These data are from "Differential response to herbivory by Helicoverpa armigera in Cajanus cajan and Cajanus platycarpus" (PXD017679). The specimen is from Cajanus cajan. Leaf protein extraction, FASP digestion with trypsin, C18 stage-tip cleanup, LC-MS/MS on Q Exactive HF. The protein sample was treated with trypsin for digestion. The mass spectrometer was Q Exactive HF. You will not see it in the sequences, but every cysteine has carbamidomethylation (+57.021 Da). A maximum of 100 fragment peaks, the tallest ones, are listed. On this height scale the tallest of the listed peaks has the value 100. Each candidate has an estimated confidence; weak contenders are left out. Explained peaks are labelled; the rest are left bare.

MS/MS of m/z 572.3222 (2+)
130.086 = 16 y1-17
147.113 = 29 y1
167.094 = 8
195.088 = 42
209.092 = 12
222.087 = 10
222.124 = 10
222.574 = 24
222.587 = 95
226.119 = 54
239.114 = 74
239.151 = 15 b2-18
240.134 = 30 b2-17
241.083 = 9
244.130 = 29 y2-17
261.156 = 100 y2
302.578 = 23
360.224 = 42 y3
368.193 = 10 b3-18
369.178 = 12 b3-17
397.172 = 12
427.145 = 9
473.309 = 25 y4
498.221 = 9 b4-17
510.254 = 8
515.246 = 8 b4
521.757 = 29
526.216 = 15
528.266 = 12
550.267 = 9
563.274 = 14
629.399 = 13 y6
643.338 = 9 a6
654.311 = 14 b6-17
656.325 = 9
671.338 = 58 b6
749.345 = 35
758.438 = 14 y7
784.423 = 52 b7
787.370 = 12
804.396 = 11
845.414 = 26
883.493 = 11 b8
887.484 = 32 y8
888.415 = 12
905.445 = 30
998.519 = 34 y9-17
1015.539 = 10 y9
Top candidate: KQEEGVIVNK
Assignment confidence: 99%
Runners-up: n/a
PTMs: none
Mass error: +0.3 ppm
Cleavages seen: 8 of 9
Neutral mass: 1142.630 Da
Residues the ladder does not order: G5-V6